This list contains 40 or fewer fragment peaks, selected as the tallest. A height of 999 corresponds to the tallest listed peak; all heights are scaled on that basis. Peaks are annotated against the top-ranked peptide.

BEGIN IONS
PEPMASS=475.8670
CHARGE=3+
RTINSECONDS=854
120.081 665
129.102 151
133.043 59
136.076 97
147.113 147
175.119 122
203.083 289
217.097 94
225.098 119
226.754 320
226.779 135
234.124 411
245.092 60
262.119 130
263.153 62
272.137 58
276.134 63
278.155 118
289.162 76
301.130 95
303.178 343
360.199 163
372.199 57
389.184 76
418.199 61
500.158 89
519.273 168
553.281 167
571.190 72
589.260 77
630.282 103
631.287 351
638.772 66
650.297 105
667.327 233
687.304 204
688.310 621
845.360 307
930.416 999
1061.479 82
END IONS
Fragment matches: 120.08 [immonium F], 129.10 [y1-H2O], 133.04 [immonium C(cam)], 147.11 [y1], 278.16 [y2], 389.18 [y3-NH3], 500.16 [internal SHC(+57.02)D], 553.28 [y4], 571.19 [b5], 650.30 [y5-NH3], 667.33 [y5]
What it could be:
- ASHC(+57.02)DSTNFQMK	strong, 90%
Formula: C57H88N18O21S2
Theoretical neutral mass: 1424.5813 Da
Mass error: -1.5 ppm
Observed mass: 1424.579 Da
Termini: one end was not made by the enzyme
Residues whose order the peaks leave open: A1-D5, S6-T7, F9-Q10

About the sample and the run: Conditions of this sample: material: venom (pooled per species); extract: in-solution tryptic digest (FASP); setting: wild-caught, Amazon rainforest. Protease: trypsin. The mass spectrometer used for acquisition was Orbitrap Exploris 480.